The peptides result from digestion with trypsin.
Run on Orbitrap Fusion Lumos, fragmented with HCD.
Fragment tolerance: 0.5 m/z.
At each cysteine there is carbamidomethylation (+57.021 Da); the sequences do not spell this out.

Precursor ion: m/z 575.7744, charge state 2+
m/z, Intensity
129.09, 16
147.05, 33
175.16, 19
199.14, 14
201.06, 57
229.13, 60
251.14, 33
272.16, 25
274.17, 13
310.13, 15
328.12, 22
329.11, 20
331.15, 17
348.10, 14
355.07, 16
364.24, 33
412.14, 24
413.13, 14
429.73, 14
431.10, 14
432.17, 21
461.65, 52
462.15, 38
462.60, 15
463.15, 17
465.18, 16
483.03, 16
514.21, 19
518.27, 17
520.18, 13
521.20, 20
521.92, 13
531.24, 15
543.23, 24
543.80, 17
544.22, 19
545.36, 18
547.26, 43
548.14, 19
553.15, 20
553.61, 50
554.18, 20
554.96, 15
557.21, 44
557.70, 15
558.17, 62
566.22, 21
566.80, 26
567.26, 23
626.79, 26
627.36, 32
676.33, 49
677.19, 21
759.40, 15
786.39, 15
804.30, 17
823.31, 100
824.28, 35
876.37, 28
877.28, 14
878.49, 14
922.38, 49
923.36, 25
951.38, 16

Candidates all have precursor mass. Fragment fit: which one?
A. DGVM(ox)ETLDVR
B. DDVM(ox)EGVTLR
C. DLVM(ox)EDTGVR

C
Matched ions (b and y): 6 for A, 3 for B and 14 for C.

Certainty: 99%
Peak assignments: y1 at 175.16, a2 at 201.06, b2 at 229.13, y2 at 274.17, b3-18 at 310.13, b3 at 328.12, y3 at 331.15, y7^2 at 412.14, y4 at 432.17, y8^2 at 461.65, y9^2 at 518.27, y5 at 547.26, y5+i at 548.14, precursor-18^2 at 566.80, y6 at 676.33, y6+i at 677.19, y7 at 823.31, y7+i at 824.28, y8 at 922.38, y8+i at 923.36